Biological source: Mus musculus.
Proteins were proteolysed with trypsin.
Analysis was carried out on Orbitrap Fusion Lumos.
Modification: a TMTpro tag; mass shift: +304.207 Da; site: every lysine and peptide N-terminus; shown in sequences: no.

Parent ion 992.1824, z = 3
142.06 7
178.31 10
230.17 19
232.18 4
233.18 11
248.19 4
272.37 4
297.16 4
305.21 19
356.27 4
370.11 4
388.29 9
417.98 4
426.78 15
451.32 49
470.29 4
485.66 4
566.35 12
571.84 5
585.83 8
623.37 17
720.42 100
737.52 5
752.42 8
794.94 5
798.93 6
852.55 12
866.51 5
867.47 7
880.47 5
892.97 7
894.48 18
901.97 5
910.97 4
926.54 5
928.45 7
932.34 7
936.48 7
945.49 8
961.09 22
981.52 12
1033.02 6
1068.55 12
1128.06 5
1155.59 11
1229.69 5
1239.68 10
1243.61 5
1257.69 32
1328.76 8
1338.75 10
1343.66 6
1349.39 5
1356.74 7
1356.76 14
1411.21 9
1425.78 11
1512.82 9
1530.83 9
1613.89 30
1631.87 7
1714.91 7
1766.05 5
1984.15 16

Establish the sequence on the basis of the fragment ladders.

The precursor at m/z 992.1824 with charge 3+ has a neutral mass of 2973.525 Da.

Series: y; read from: C-terminus; start: water plus a proton (19.018):
y1 451.32: +432.30 = K(+304.21)
y2 566.35: +115.03 = D
y3 623.37: +57.02 = G
y4 720.42: +97.05 = P
y6 894.48: +174.06 = possibly A + C, or S + S (order not shown)
y7 981.52: +87.04 = S
y8 1068.55: +87.03 = S
y9 1155.59: +87.04 = S
y11 1343.66: +188.07 = possibly G + M, or S + T (order not shown)
From: last y ion; to: whole peptide (MH+); difference: 1630.87 = residues left unassigned

Series: b; read from: N-terminus; start: a proton (1.007):
b1 737.52: +736.51 = K(+304.21) with the terminal +304.21
b2 852.55: +115.03 = D
b 1257.69: +405.14 = residues left unassigned
b 1356.76: +99.07 = V
b 1530.83: +174.07 = tentatively S + S
b 1631.87: +101.04 = T

Reading, N- to C-terminus: KD<gap 405.14>V<gap 174.07>T<gap 188.07>SSS<gap 174.06>PGDK (unresolved stretches are given as masses).

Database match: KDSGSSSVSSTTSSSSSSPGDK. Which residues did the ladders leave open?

SGSSS weighs 405.150, for the gap of 405.14.
SS weighs 174.064, for the gap of 174.07.
TS weighs 188.080, for the gap of 188.07.
SS weighs 174.064, for the gap of 174.06.
Total: 2973.520 Da calculated, 2973.525 Da from the precursor.

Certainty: 0.99
Marked peaks:
- 305.21: tag ion
- 426.78: b2^2
- 451.32: y1
- 470.29: b3^2
- 566.35: y2
- 585.83: b6^2
- 623.37: y3
- 720.42: y4
- 737.52: b1
- 852.55: b2
- 894.48: y6
- 901.97: b13-NH3^2
- 981.52: y7
- 1068.55: y8
- 1128.06: b18^2
- 1155.59: y9
- 1229.69: a7
- 1239.68: b7-H2O
- 1257.69: b7
- 1328.76: a8
- 1338.75: b8-H2O
- 1343.66: y11
- 1356.76: b8
- 1425.78: b9-H2O
- 1512.82: b10-H2O
- 1530.83: b10
- 1631.87: b11
- 1714.91: b12-H2O